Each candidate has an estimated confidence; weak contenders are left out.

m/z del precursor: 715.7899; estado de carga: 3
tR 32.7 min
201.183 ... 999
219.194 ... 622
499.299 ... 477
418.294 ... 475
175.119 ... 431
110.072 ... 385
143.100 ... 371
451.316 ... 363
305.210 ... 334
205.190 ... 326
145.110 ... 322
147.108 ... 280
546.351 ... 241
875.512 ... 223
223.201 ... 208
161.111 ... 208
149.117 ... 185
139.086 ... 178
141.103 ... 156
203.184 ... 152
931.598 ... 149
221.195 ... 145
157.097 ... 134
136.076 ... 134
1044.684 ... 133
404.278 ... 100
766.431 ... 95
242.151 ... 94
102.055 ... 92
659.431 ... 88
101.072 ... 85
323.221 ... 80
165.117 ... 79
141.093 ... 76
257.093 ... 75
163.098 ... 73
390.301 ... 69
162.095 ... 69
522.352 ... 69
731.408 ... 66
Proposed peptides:
#1 [+304.2054]-LQITDLLIK[+304.2054]PVQR	99%
Formula: C84[13C]14H173N25[15N]2O25; Calculated monoisotopic mass: 2144.3506 Da; Mass error: -1.3 ppm; Cleavages seen: 8 of 12; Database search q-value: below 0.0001; Observed mass: 2144.348 Da; Order taken from the database: T4-D5, P10-Q12
Explained peaks: Imm-Q = 101.07 | y1 = 175.12 | intact tag = 305.21 | a1 = 390.30 | b1 = 418.29 | y4 = 499.30 | b2 = 546.35 | b3 = 659.43 | b5 = 875.51 | y5 = 931.60 | y6 = 1044.68

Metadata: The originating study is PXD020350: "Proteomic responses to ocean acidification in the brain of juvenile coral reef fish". The sample derives from Acanthochromis polyacanthus. The sample: material: whole brain; time: juvenile, 5 weeks old; extract: protein, tryptic peptides, SCX fractionated; mixed channels: control and elevated CO2 (short-term, long-term, inter-generational) for sensitive and tolerant parental phenotypes. The protease here was trypsin. Source instrument: Q Exactive HF.